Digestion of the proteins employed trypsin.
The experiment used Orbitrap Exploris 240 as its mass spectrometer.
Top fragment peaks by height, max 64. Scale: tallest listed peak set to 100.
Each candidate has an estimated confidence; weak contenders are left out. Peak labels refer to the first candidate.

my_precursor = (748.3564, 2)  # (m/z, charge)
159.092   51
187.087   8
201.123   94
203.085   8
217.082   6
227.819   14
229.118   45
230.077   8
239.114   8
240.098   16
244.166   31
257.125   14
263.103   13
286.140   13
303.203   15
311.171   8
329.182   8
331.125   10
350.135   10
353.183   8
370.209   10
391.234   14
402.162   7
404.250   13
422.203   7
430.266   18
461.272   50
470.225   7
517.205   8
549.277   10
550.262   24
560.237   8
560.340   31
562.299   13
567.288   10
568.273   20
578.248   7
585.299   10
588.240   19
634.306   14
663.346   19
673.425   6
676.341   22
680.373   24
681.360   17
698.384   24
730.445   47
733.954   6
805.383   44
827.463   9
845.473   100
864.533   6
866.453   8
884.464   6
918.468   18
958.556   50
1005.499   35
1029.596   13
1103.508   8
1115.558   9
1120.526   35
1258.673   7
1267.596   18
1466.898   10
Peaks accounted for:
244.17 → y2
391.23 → y3
562.30 → y5
676.34 → y6
805.38 → y7
918.47 → y8
1005.50 → y9
1120.53 → y10
1267.60 → y11
634.31 → y11++
229.12 → b2
578.25 → b5
1103.51 → y10-NH3
560.24 → b5-H2O
201.12 → a2
350.14 → FDS internal
Sequence: DLFDSIENGNFPK
Confidence: 0.99
Close rivals: none found
Monoisotopic mass: 1494.6991 Da; Precursor mass error: -0.6 ppm; Intensity explained: 34%; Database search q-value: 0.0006; Precursor neutral mass: 1494.698 Da; Order taken from the database: D1-L2, G9-N10, P12-K13
Likely interfering peptide: QQLNTIWTDNAIDGLVGTGVK [z=3] - b2 257.13, y3 303.20, b3 370.21, y4 404.25, y5 461.27, y6 560.34, b5 585.30, y7 673.43, b6 698.38, y8 730.45, y9 845.47, b7 884.46, y10 958.56, y11 1029.60